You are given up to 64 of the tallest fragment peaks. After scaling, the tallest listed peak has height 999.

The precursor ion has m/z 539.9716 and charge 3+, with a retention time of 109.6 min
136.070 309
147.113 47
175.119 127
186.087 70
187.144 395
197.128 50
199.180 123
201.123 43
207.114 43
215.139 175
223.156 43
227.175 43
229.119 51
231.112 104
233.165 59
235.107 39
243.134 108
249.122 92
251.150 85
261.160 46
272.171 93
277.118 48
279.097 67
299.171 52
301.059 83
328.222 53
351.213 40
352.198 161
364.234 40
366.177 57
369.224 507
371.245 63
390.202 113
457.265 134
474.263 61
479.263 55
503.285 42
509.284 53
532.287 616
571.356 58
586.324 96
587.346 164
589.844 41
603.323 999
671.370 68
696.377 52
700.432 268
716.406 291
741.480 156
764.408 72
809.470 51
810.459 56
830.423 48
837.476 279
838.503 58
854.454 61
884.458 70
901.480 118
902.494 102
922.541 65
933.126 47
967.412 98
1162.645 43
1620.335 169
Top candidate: TIVE[+14.0157]FLGQIAYPPR
Match probability: 70%
Neutral mass: 1616.893 Da
Labelled peaks:
mz,ion
175.119,y1
272.171,y2
369.224,y3
532.287,y4
603.323,y5
716.406,y6
901.480,y8
215.139,b2
457.265,b4
902.494,b8
351.213,y3-H2O
352.198,y3-NH3
884.458,y8-NH3
197.128,b2-H2O
586.324,b5-H2O
187.144,a2
186.087,internal GQ
207.114,internal AY-CO
233.165,internal FL-CO
235.107,internal AY
243.134,internal VE[+14.0157]
261.160,internal FL
299.171,internal LGQ
390.202,internal VE[+14.0157]F
503.285,internal IVE[+14.0157]F

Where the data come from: Proteins were subjected to digestion with trypsin. Recorded on Orbitrap Fusion Lumos.